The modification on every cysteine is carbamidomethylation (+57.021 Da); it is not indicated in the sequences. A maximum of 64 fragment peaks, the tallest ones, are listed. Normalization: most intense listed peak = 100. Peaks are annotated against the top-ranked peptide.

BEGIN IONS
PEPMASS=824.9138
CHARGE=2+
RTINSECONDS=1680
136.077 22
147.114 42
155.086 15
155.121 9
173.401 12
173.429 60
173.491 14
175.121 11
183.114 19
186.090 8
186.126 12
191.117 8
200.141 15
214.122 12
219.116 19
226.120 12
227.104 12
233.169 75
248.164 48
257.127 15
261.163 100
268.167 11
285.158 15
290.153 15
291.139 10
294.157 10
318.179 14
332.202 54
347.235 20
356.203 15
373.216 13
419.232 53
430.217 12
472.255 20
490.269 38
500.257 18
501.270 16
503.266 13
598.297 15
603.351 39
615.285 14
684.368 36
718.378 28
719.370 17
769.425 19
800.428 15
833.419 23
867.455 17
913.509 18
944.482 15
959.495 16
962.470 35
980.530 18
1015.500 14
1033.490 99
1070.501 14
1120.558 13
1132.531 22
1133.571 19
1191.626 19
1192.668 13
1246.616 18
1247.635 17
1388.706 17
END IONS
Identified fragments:
147.114 → y1 +K
318.179 → y3 +GN
419.232 → y4 +T
490.269 → y5 +A
603.351 → y6 +L
718.378 → y7 +D
833.419 → y8 +D
962.470 → y9 +E
1033.490 → y10 +A
1132.531 → y11 +V
1246.616 → y12 +N
261.163 → b2 +IF
332.202 → b3 +A
1388.706 → b14
472.255 → y5-H2O
615.285 → y12-NH3(2+)
500.257 → b5-NH3
233.169 → a2
186.090 → int. AN
186.126 → int. NV-CO
214.122 → int. NV
219.116 → int. FA
257.127 → int. AAN
285.158 → int. ANV
290.153 → int. FAA
Suggested sequence: IFAANVAEDDLATGNK (prob. 95%)
Modified residues: none
Calculated monoisotopic mass: 1647.8104 Da
Bonds covered: 14 of 15
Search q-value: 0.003
Neutral mass: 1647.813 Da

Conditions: The sample originates from Fusobacterium nucleatum subsp. nucleatum ATCC 23726. The sample: strain: ATCC 23726. The digestion used trypsin. How were the spectra acquired? On Orbitrap Fusion, using HCD.